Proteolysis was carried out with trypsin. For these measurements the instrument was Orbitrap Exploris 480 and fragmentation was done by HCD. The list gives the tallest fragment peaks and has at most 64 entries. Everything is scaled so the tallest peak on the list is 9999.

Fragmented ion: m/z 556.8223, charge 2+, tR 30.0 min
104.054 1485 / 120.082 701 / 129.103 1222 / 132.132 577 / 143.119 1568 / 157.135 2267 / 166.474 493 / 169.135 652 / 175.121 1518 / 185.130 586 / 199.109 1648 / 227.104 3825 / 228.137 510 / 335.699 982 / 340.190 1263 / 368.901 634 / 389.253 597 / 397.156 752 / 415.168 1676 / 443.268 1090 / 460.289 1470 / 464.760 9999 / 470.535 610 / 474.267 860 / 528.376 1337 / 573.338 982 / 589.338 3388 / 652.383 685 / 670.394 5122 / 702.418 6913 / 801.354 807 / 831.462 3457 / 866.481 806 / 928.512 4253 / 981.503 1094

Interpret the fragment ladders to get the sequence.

From precursor m/z 556.8223 and charge 2+, the neutral mass comes to 1111.630 Da.

y series (read from the C-terminus; start 19.018, water plus a proton):
y1 175.121: +156.103 = R
y3 389.253: +214.132 = possibly L/I + T
y4 460.289: +71.036 = A
y5 589.338: +129.049 = E
y6 702.418: +113.080 = L/I
y7 831.462: +129.044 = E
y8 928.512: +97.050 = P
What is left from the last y ion to MH+: 184.13 = possibly A + L/I

Together the steps give [184.13 Da]PELEA[214.132 Da]R, with each open stretch written as its mass. Each L may be isoleucine.

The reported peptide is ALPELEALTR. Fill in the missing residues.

AL weighs 184.121, for the gap of 184.13.
LT weighs 214.132, for the gap of 214.132.
Total: 1111.624 Da calculated, 1111.630 Da from the precursor.

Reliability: almost certain
Fragment ions:
157.135  a2
175.121  y1
185.130  b2
199.109  int. PE-CO
227.104  int. PE
340.190  int. LPE
389.253  y3
443.268  y4-NH3
460.289  y4
464.760  y8++
589.338  y5
702.418  y6
831.462  y7
928.512  y8